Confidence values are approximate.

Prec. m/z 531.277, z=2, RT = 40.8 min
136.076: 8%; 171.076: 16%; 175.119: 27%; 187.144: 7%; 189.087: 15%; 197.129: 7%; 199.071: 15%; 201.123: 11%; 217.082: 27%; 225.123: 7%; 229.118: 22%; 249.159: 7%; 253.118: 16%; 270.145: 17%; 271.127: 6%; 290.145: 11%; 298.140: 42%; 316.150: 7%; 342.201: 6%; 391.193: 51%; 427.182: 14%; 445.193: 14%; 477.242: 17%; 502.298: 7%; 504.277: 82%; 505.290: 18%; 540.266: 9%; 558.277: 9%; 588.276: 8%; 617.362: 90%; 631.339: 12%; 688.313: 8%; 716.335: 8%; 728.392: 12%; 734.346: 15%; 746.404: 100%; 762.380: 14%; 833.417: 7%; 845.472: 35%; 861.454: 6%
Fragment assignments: 175.119: y1+ +R, 290.145: y2+ +D, 391.193: y3+ +T, 504.277: y4+ +L, 617.362: y5+ +L, 746.404: y6+ +E, 845.472: y7+ +V, 217.082: b2+ +N(deam)T, 316.150: b3+ +V, 445.193: b4+ +E, 558.277: b5+ +L, 728.392: y6-H2O+, 199.071: b2-H2O+, 298.140: b3-H2O+, 427.182: b4-H2O+, 540.266: b5-H2O+, 189.087: a2+, 201.123: int TV, 229.118: int VE, 342.201: int VEL
Possible sequences:
* N(deam)TVELLTDR, probability 99%
Chemical formula: C44H76N12O18
Monoisotopic mass: 1060.5401 Da
Matched intensity: 74%
Bond coverage: 7 of 8
Species: Homo sapiens
Precursor neutral mass: 1060.539 Da
Residues whose order the peaks leave open: N1-T2

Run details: Source species: Homo sapiens. The protease here was trypsin. Frag. method: HCD.